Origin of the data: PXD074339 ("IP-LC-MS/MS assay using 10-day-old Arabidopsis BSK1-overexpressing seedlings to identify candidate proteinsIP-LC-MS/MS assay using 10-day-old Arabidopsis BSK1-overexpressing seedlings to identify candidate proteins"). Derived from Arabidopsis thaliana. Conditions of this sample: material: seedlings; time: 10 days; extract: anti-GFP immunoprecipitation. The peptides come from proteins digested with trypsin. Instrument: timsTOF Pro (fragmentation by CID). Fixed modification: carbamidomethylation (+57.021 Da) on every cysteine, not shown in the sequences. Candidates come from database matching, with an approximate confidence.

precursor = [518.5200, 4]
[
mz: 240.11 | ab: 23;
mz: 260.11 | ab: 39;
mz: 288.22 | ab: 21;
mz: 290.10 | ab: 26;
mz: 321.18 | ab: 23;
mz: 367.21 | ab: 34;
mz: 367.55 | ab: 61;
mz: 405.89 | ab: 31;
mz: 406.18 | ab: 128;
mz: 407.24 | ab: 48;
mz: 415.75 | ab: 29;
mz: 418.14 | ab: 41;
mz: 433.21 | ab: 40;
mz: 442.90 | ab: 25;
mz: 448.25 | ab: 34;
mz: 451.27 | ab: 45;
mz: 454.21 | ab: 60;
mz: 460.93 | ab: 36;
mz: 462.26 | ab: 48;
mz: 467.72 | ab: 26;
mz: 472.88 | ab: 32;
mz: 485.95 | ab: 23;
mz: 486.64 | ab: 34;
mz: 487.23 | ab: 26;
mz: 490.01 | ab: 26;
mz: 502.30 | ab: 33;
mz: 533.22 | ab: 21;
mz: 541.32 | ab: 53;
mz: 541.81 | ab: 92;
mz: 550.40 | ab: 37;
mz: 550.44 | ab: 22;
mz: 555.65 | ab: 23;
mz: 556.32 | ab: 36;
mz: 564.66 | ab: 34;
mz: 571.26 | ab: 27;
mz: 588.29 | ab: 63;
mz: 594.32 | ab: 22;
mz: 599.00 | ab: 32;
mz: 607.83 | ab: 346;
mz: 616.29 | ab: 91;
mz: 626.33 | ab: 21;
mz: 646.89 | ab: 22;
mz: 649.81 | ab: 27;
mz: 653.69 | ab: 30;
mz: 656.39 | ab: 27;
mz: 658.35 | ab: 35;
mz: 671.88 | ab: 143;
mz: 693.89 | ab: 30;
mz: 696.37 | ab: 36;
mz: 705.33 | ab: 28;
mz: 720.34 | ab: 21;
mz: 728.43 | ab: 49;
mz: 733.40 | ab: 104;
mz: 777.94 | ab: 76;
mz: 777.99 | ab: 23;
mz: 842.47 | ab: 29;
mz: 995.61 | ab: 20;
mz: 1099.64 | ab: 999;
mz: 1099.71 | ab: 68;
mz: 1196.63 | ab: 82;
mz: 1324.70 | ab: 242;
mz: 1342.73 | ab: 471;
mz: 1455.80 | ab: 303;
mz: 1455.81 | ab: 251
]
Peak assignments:
y6++: 415.75
y7++ +A: 451.27
y9+ +PT: 1099.64
y9+++: 367.21
y10++ +D: 607.83
y11+ +Q: 1342.73
y11+++: 448.25
y12+ +L: 1455.80
y12+++: 485.95
y13++ +V: 777.94
b2+ +VC: 260.11
b5+ +EQV: 616.29
y6-NH3++: 407.24
y9-H2O++: 541.32
y9-NH3++: 541.81
y10-H2O+: 1196.63
y11-H2O+: 1324.70
a5+: 588.29
internal-CEQ: 418.14
Plausible peptides:
1. VCEQVLQDPTAKREELR	strong
Molecular formula: C86H147N27O30S | Calculated monoisotopic mass: 2070.0528 Da | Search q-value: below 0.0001 | Protein match: DNAJ heat shock N-terminal domain-containing protein (At1g21080, F4HWD5) | Protein positions: 281-297 | Protein's organism: Arabidopsis thaliana | Order not shown by the fragments: V1-C2, E3-Q4, P9-T10, K12-R17